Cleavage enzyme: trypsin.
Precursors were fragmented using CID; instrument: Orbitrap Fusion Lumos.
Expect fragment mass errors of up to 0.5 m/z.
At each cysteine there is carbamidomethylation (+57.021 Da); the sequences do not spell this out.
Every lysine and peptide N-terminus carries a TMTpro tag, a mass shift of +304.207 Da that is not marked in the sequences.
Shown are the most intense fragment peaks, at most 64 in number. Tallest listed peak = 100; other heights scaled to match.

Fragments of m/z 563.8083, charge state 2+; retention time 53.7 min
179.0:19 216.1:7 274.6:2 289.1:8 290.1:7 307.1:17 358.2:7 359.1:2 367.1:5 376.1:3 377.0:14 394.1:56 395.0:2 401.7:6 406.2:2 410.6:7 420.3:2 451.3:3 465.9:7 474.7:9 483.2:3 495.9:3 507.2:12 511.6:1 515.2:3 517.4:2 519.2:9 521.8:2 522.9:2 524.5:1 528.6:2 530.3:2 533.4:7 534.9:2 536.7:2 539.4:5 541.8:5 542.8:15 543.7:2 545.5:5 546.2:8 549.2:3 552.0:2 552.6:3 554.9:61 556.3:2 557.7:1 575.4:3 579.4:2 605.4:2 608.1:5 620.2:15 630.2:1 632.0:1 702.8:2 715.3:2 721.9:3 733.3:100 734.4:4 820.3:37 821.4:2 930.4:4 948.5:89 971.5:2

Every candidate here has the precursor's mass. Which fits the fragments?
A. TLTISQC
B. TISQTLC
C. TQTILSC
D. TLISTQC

(A)
b and y ions matched to peaks: 11 for A, 6 for B, 3 for C and 8 for D.

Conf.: firm, 99%
Peak identities: 179.0 is y1+; 289.1 is y2-H2O+; 307.1 is y2+; 376.1 is y3-H2O+; 377.0 is y3-NH3+; 394.1 is y3+; 395.0 is y3+ iso1; 406.2 is b1+; 507.2 is y4+; 519.2 is b2+; 554.9 is parent-H2O++; 608.1 is y5+; 620.2 is b3+; 715.3 is b4-H2O+; 733.3 is b4+; 734.4 is b4+ iso1; 820.3 is b5+; 821.4 is b5+ iso1; 930.4 is b6-H2O+; 948.5 is b6+